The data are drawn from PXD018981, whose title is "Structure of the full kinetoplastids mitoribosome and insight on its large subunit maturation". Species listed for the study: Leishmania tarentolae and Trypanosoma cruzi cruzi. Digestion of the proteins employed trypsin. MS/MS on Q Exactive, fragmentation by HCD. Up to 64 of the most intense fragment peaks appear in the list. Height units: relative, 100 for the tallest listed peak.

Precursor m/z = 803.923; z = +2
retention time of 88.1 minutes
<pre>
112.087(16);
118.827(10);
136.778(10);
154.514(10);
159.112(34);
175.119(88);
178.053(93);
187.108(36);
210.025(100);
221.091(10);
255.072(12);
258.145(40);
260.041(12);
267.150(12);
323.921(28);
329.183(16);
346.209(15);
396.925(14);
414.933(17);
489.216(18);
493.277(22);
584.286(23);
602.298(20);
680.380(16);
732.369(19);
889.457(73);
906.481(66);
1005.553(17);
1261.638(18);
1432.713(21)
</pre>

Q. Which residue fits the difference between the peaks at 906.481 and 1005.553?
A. The spacing of 99.072 matches valine (V), whose residue mass is 99.068.

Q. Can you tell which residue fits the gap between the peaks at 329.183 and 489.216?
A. The observed gap, 160.033, agrees with the residue mass of cysteine (C) with carbamidomethylation, 160.031.

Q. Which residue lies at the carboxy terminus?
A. Residue: arginine (R).

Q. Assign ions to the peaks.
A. [(112.087, "immonium R-NH3"), (159.112, "a2"), (175.119, "y1"), (187.108, "b2"), (258.145, "b3"), (329.183, "b4"), (489.216, "b5"), (584.286, "b6-H2O"), (602.298, "b6"), (680.380, "y5"), (732.369, "PESYVR internal"), (889.457, "y7-NH3"), (906.481, "y7"), (1005.553, "y8"), (1261.638, "y10-NH3"), (1432.713, "b13")]

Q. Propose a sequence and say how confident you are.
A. SVAAC[Carbamidomethyl]LVPESYVRR - confident, 99%

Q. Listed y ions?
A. y1, y5, y7 and y8.

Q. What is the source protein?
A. G domain-containing protein (LtaPh_3009700, A0A640KLT9, Leishmania tarentolae), residues 531 to 544.

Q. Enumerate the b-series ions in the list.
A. b2, b3, b4, b5, b6 and b13.